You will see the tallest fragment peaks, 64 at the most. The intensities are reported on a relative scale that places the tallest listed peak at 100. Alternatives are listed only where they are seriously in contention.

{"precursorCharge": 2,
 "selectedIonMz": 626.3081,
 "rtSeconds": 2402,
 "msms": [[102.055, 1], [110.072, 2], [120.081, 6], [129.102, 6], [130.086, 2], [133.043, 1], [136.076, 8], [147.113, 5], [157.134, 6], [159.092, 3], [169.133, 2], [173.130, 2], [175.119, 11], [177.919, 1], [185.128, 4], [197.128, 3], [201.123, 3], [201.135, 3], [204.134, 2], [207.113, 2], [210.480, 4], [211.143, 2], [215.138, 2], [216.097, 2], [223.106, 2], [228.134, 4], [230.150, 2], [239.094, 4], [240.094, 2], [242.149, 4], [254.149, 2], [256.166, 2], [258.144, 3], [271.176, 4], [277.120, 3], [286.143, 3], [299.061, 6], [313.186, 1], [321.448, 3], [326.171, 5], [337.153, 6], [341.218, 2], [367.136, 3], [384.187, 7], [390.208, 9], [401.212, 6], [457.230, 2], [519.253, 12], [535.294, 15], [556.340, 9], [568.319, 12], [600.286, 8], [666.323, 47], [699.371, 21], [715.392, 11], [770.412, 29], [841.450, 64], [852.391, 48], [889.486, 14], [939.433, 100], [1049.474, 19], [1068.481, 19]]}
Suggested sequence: ALQSWFESQR (very strong, 99%)
Mass error: -2.2 ppm; Explained intensity: 47%; Bond coverage: 7 of 9; Protein's organism: Chlamydomonas reinhardtii
Fragment annotation:
imm. E: 102.055
imm. F: 120.081
a2: 157.134
imm. W: 159.092
y1: 175.119
b2: 185.128
QS internal: 216.097
LQ internal: 242.149
FE internal: 277.120
b3: 313.186
y3: 390.208
y4: 519.253
y5: 666.323
y6: 852.391
y7: 939.433
y8-H2O: 1049.474

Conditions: The sample material stems from Chlamydomonas reinhardtii. Peptides were produced with trypsin as the protease. For these measurements the instrument was Q Exactive HF.